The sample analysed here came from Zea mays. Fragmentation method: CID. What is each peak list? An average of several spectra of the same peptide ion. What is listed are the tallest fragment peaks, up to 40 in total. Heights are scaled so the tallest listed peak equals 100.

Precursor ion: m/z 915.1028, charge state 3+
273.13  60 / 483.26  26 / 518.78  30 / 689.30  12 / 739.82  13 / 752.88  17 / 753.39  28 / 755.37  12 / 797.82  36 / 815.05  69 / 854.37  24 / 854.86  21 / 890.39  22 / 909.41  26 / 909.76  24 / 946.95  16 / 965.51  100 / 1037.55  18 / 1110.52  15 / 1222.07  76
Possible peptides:
  NWPQYYHYSPEEIAPIWHDGIK 0.90
Chemical formula: C131H175N31O35
Monoisotopic mass: 2742.2867 Da
Order not shown by the fragments: N1-W2, P3-Y5, Y6-S9, P10-E12, P15-I16, W17-K22
Peak identities:
* 965.51 = y_8+
* 1222.07 = y_20++
* 815.05 = y_20+++
* 273.13 = a_2+
* 797.82 = b_12++
* 518.78 = y_9++
* 753.39 = y_13++ isotope
* 909.41 = precursor-NH3+++
* 483.26 = y_8++
* 909.76 = precursor-NH3+++ isotope
* 854.37 = b_13++
* 752.88 = y_13++
* 689.30 = b_5+
* 755.37 = y_6+